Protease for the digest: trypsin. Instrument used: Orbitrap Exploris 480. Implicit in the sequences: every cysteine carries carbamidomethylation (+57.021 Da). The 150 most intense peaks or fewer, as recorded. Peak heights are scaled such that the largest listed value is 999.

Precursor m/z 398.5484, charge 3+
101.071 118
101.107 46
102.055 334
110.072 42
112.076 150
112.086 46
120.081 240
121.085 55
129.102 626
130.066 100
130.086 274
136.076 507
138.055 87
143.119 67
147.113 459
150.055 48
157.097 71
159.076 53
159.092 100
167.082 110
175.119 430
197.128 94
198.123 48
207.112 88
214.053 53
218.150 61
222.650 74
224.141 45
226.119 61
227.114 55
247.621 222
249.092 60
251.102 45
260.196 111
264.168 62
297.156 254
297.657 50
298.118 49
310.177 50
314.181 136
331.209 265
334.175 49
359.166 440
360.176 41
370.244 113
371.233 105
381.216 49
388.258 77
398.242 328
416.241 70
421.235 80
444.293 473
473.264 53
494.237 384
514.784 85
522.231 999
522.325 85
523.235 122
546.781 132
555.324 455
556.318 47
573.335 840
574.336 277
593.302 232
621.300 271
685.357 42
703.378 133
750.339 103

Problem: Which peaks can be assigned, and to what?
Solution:
  175.119 y1 +R
  331.209 y2 +K[Formyl]
  444.293 y3 +L
  222.650 y3^2+
  573.335 y4 +E
  359.166 b3 +SRD
  522.231 b4 +Y
  621.300 b5 +V
  750.339 b6 +E
  314.181 y2-NH3
  555.324 y4-H2O
  227.114 b2-NH3
  494.237 a4
  593.302 a5
  102.055 E immonium
  112.086 R-NH3 immonium
  136.076 Y immonium
  523.235 b4 iso1
  574.336 y4 iso1

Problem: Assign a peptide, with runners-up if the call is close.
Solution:
- SRDYVELK[Formyl]R - 90%

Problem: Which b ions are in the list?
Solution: b3, b4, b5 and b6.

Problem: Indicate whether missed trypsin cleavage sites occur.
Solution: Cleavage did not occur after R2; the total is 1.

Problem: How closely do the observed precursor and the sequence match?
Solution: The m/z calculates to 398.5473, so the error is +2.8 ppm.

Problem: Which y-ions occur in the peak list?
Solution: y1, y2, y3 and y4.